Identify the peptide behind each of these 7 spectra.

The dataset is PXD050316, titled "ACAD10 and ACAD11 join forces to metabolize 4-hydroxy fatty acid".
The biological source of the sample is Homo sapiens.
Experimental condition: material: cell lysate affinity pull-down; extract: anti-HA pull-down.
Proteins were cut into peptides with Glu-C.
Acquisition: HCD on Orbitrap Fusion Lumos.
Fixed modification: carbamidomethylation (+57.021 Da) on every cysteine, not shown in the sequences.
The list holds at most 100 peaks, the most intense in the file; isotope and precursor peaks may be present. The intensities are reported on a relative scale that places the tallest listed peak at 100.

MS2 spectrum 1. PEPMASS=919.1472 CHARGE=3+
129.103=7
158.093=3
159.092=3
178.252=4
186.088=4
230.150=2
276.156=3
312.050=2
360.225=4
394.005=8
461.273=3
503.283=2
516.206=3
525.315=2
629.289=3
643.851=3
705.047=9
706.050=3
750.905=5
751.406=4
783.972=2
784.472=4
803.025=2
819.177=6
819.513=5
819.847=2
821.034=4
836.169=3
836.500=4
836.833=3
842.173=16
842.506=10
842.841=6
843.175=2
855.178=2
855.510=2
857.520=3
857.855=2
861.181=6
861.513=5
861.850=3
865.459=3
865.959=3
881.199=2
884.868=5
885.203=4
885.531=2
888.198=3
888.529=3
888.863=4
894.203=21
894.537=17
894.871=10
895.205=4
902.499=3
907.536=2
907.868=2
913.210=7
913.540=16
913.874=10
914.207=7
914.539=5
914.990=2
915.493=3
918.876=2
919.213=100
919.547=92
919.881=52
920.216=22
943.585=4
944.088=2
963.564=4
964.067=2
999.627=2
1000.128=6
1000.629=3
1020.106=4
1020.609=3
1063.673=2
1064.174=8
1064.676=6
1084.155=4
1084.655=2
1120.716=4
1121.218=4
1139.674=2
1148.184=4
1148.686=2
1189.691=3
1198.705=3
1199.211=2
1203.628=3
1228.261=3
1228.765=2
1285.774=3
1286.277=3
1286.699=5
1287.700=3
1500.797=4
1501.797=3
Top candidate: ASLGALQNLTAGSGPMPTSVAQTVVQKE
Confidence in the match: probable
Elemental formula: C117H199N33O41S | Calculated monoisotopic mass: 2754.4222 Da | Precursor mass error: -0.9 ppm | Explained intensity: 3% | Bonds covered: 4 of 27 | Protein match: Plakophilin-2 (PKP2, Q99959)
Ions assigned: 276.156 y2; 503.283 y4; 643.851 y12^2; 902.499 y8; 1286.699 y12; 1287.700 y12 M+1

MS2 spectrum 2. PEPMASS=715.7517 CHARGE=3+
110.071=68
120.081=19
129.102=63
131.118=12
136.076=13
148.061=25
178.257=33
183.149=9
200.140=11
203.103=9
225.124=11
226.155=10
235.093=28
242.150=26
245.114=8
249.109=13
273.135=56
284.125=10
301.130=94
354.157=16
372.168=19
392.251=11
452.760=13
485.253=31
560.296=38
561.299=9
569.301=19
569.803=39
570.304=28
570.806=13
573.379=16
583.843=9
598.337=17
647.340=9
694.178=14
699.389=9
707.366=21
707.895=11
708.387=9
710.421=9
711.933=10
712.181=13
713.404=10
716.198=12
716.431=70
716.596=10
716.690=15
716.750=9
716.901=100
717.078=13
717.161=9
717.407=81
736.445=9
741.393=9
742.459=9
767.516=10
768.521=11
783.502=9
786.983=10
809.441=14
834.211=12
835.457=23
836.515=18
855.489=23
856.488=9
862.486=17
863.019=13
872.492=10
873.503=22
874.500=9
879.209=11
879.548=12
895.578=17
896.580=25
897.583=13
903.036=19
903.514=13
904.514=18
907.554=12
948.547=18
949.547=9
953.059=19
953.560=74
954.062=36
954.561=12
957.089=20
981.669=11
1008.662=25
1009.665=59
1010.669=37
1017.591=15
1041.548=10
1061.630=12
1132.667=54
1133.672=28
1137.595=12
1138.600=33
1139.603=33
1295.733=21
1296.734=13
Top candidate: IQTAVRLLLPGELAKHAVSE
Confidence in the match: probable
Elemental formula: C96H165N27O28 | Calculated monoisotopic mass: 2144.2317 Da | Precursor mass error: +0.7 ppm | Explained intensity: 13% | Bonds covered: 6 of 19
Ions assigned: 110.071 immonium H; 148.061 y1; 225.124 b2-NH3; 235.093 y2; 242.150 b2; 560.296 y11-H2O^2; 569.301 y11^2; 741.393 y7; 895.578 b8; 1008.662 b9; 1137.595 y11

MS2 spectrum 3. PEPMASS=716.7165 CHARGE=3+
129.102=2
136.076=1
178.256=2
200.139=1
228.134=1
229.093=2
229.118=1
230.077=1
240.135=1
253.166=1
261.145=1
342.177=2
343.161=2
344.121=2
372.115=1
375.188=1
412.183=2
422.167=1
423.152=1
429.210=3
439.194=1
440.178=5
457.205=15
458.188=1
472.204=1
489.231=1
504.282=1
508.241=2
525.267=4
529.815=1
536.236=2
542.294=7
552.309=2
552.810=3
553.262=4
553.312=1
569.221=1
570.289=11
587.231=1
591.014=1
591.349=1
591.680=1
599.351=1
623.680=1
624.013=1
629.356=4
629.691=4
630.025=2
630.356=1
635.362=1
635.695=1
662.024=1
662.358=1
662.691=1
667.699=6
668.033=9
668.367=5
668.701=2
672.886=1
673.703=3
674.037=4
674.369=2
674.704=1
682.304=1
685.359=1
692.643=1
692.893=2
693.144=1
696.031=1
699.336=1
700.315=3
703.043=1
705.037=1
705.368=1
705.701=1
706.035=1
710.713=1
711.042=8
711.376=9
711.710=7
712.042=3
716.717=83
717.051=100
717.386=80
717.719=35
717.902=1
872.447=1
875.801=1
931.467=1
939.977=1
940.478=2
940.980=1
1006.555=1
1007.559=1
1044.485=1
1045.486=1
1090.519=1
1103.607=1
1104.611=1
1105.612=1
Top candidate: LRQKYNVRSMPIRKDDE
Confidence in the match: probable
Elemental formula: C91H154N30O28S | Calculated monoisotopic mass: 2147.1270 Da | Precursor mass error: +0.3 ppm | Explained intensity: 67% | Bonds covered: 3 of 16
Ions assigned: 136.076 immonium Y; 253.166 b2-NH3; 529.815 b8^2; 710.713 prec-H2O^3; 711.042 prec-NH3^3; 711.376 prec-NH3^3 M+1; 711.710 prec-NH3^3 M+2; 712.042 prec-NH3^3 M+3; 716.717 prec^3; 717.051 prec^3 M+1; 717.386 prec^3 M+2; 717.719 prec^3 M+3; 872.447 y7; 931.467 y15-NH3^2; 939.977 y15^2; 940.478 y15^2 M+1; 940.980 y15^2 M+2; 1090.519 y9

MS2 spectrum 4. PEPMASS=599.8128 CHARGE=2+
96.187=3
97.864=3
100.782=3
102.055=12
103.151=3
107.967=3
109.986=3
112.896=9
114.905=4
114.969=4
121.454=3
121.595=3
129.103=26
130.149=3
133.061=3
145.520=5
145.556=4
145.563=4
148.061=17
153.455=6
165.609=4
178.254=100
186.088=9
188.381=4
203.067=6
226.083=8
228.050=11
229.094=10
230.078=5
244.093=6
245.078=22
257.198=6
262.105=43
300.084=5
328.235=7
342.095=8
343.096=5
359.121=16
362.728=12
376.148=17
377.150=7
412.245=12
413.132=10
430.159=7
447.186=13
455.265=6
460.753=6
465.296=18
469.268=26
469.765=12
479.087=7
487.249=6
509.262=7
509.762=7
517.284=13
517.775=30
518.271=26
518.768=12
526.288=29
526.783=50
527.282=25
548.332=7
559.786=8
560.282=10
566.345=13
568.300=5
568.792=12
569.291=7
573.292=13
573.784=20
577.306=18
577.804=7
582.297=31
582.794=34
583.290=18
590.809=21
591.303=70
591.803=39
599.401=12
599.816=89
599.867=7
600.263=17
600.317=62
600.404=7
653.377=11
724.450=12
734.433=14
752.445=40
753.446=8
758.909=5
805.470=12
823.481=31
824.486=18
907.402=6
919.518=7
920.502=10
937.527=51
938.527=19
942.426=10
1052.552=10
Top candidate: KKAHTSVANNE
Confidence in the match: secure
Elemental formula: C49H83N17O18 | Calculated monoisotopic mass: 1197.6102 Da | Precursor mass error: +0.7 ppm | Explained intensity: 57% | Bonds covered: 9 of 10 | Protein match: Uncharacterized protein NKAPD1 (NKAPD1, Q6ZUT1)
Ions assigned: 102.055 immonium E; 148.061 y1; 186.088 int. AN; 229.094 int. NN; 244.093 y2-H2O; 245.078 y2-NH3; 257.198 b2; 262.105 y2; 328.235 b3; 359.121 y3-NH3; 376.148 y3; 377.150 y3 M+1; 412.245 b8^2; 430.159 y4-NH3; 447.186 y4; 460.753 b9-NH3^2; 465.296 b4; 469.268 b9^2; 469.765 b9^2 M+1; 517.284 b10-H2O^2; 517.775 b10-NH3^2; 526.288 b10^2; 548.332 b5-H2O; 566.345 b5; 590.809 prec-H2O^2; 591.303 prec-NH3^2; 591.803 prec-NH3^2 M+1; 599.816 prec^2; 600.317 prec^2 M+1; 653.377 b6; 724.450 a7; 734.433 b7-H2O; 752.445 b7; 753.446 b7 M+1; 805.470 b8-H2O; 823.481 b8; 824.486 b8 M+1; 919.518 b9-H2O; 920.502 b9-NH3; 937.527 b9; 938.527 b9 M+1; 942.426 y9

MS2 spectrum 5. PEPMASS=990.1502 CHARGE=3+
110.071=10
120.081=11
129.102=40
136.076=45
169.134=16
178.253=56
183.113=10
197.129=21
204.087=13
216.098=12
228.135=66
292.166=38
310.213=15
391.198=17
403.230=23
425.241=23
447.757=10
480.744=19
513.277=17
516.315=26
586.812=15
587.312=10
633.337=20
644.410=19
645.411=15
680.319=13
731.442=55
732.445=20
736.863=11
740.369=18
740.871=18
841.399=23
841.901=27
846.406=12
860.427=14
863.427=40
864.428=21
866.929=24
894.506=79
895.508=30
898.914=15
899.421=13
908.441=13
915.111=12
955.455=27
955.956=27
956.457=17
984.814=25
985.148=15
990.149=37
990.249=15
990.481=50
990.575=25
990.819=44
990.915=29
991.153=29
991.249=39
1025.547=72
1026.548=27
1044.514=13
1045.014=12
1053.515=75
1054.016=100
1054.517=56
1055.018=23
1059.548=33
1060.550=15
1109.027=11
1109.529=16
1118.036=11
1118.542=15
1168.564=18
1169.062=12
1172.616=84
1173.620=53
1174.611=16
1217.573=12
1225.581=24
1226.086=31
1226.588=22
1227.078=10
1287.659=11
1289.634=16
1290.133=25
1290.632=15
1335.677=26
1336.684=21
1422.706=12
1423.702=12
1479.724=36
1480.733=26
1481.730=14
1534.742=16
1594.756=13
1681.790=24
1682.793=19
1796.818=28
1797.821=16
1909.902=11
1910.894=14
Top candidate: LNYKNTEPVLDSDGSYFMYSKLRVE
Confidence in the match: secure
Elemental formula: C133H202N32O43S | Calculated monoisotopic mass: 2967.4324 Da | Precursor mass error: -1.2 ppm | Explained intensity: 75% | Bonds covered: 20 of 24
Ions assigned: 120.081 immonium F; 136.076 immonium Y; 169.134 int. PV-CO; 197.129 int. PV; 216.098 int. NT; 228.135 b2; 292.166 int. YK; 310.213 int. PVL; 391.198 b3; 403.230 y3; 425.241 int. PVLD; 447.757 y7^2; 480.744 b8^2; 513.277 y8^2; 516.315 y4; 633.337 b5; 644.410 y5; 645.411 y5 M+1; 731.442 y6; 732.445 y6 M+1; 740.369 y12^2; 740.871 y12^2 M+1; 841.399 y14^2; 841.901 y14^2 M+1; 846.406 b7-NH3; 863.427 b7; 864.428 b7 M+1; 894.506 y7; 895.508 y7 M+1; 898.914 b16^2; 899.421 b16^2 M+1; 955.455 y16^2; 955.956 y16^2 M+1; 956.457 y16^2 M+2; 990.149 prec^3; 990.481 prec^3 M+1; 990.819 prec^3 M+2; 991.153 prec^3 M+3; 1025.547 y8; 1026.548 y8 M+1; 1044.514 y18-H2O^2; 1045.014 y18-H2O^2 M+1; 1053.515 y18^2; 1054.016 y18^2 M+1; 1054.517 y18^2 M+2; 1055.018 y18^2 M+3; 1059.548 b9; 1060.550 b9 M+1; 1109.027 y19-H2O^2; 1109.529 y19-NH3^2; 1118.036 y19^2; 1118.542 y19^2 M+1; 1168.564 y20^2; 1169.062 y20^2 M+1; 1225.581 y21^2; 1226.086 y21^2 M+1; 1226.588 y21^2 M+2; 1287.659 b11; 1289.634 y22^2; 1290.133 y22^2 M+1; 1290.632 y22^2 M+2; 1335.677 y10; 1336.684 y10 M+1; 1422.706 y11; 1423.702 y11 M+1; 1479.724 y12; 1480.733 y12 M+1; 1481.730 y12 M+2; 1594.756 y13; 1681.790 y14; 1682.793 y14 M+1; 1909.902 y16; 1910.894 y16 M+1

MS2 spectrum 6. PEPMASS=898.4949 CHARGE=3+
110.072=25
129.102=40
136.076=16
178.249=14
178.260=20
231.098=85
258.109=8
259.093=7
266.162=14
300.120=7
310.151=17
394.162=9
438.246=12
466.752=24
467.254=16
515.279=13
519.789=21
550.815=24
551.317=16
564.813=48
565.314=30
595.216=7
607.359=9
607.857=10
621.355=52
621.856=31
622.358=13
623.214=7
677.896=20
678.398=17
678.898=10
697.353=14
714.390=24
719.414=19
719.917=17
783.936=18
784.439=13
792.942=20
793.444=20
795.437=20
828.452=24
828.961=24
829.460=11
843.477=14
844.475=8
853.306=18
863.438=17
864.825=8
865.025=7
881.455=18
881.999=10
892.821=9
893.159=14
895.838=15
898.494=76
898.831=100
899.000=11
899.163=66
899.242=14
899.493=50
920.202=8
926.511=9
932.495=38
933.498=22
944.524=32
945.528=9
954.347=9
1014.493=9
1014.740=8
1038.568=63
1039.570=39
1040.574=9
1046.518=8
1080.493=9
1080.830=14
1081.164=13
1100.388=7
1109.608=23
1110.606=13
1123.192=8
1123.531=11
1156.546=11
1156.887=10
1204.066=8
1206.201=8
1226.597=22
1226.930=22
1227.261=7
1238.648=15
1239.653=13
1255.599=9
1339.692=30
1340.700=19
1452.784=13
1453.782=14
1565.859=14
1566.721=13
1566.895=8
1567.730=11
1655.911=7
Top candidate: LRVAPEEHPVLLTEAPLNPKANRE
Confidence in the match: probable
Elemental formula: C119H197N35O36 | Calculated monoisotopic mass: 2692.4660 Da | Precursor mass error: -1.2 ppm | Explained intensity: 62% | Bonds covered: 10 of 23
Ions assigned: 110.072 immonium H; 231.098 int. TE; 259.093 int. EE; 466.752 b8^2; 467.254 b8^2 M+1; 515.279 b9^2; 519.789 y9^2; 564.813 b10^2; 565.314 b10^2 M+1; 621.355 b11^2; 621.856 b11^2 M+1; 622.358 b11^2 M+2; 677.896 b12^2; 678.398 b12^2 M+1; 678.898 b12^2 M+2; 714.390 y6; 719.414 b13-H2O^2; 719.917 b13-H2O^2 M+1; 783.936 b14-H2O^2; 784.439 b14-H2O^2 M+1; 792.942 b14^2; 793.444 b14^2 M+1; 795.437 b7; 892.821 prec-NH3^3; 893.159 prec-NH3^3 M+1; 898.494 prec^3; 898.831 prec^3 M+1; 899.163 prec^3 M+2; 899.493 prec^3 M+3; 932.495 b8; 933.498 b8 M+1; 1038.568 y9; 1039.570 y9 M+1; 1040.574 y9 M+2; 1109.608 y10; 1110.606 y10 M+1; 1238.648 y11; 1239.653 y11 M+1; 1339.692 y12; 1340.700 y12 M+1; 1452.784 y13; 1453.782 y13 M+1; 1565.859 y14; 1655.911 b15

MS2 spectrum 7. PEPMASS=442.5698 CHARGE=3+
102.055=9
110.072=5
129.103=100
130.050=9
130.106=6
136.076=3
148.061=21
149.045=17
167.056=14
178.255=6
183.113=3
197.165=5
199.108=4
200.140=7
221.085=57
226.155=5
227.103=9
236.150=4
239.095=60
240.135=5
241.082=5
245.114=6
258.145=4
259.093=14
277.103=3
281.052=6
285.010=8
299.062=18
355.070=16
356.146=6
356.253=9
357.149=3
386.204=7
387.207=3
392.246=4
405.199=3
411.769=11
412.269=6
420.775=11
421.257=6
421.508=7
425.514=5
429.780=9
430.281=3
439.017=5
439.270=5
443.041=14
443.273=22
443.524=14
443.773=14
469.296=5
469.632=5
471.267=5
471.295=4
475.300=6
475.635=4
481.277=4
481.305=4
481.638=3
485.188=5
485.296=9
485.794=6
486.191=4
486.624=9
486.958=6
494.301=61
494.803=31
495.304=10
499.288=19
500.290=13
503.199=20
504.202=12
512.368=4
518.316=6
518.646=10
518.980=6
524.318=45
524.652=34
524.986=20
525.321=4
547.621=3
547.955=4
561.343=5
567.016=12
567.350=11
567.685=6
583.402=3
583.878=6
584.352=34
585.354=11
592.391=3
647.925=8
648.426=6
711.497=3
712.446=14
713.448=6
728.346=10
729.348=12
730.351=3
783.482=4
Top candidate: KEQIVPKPEEE
Confidence in the match: probable
Elemental formula: C58H96N14O21 | Calculated monoisotopic mass: 1324.6874 Da | Precursor mass error: +0.1 ppm | Explained intensity: 14% | Bonds covered: 7 of 10 | Protein match: Large ribosomal subunit protein uL22 (RPL17, P18621)
Ions assigned: 102.055 immonium E; 130.050 y1-H2O; 148.061 y1; 240.135 b2-H2O; 258.145 b2; 259.093 y2-H2O; 277.103 y2; 386.204 b3; 387.207 b3 M+1; 471.295 a4; 481.277 b4-H2O; 485.188 y4-H2O; 499.288 b4; 500.290 b4 M+1; 503.199 y4; 504.202 y4 M+1; 728.346 y6